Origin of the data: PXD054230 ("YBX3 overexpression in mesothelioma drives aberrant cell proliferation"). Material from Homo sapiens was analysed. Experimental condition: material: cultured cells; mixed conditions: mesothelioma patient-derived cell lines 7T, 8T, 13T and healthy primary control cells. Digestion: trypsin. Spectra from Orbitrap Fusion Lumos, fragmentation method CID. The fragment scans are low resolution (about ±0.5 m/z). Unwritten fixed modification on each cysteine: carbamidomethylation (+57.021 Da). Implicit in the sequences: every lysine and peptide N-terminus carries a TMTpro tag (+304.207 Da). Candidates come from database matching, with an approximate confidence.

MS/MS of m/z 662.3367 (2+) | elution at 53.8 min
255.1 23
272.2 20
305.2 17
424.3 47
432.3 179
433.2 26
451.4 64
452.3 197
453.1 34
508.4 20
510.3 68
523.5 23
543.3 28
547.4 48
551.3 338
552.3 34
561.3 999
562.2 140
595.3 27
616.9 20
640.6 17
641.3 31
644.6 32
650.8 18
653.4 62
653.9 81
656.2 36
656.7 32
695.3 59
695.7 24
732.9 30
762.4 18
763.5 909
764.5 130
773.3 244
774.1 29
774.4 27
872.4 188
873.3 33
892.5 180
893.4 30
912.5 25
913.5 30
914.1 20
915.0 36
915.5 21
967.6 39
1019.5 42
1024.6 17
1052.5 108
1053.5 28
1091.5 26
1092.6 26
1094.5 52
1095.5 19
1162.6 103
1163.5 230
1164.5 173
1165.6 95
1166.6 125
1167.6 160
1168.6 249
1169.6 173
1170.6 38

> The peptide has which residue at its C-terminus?
R = arginine.

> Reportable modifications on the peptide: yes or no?
Nope.

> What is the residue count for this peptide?
8 amino acid residues.

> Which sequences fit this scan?
FVPDECPR (secure)

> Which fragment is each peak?
255.1 (y2-NH3); 272.2 (y2); 424.3 (a1); 432.3 (y3); 433.2 (y3 isotope); 452.3 (b1); 523.5 (a2); 543.3 (y4-H2O); 551.3 (b2); 552.3 (b2 isotope); 561.3 (y4); 562.2 (y4 isotope); 653.4 (prec-H2O++); 763.5 (b4); 764.5 (b4 isotope); 773.3 (y6); 774.1 (y6 isotope); 872.4 (y7); 873.3 (y7 isotope); 892.5 (b5); 893.4 (b5 isotope); 1052.5 (b6); 1053.5 (b6 isotope)

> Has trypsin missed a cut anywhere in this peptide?
Zero.

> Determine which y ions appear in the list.
y2, y3, y4, y6 and y7.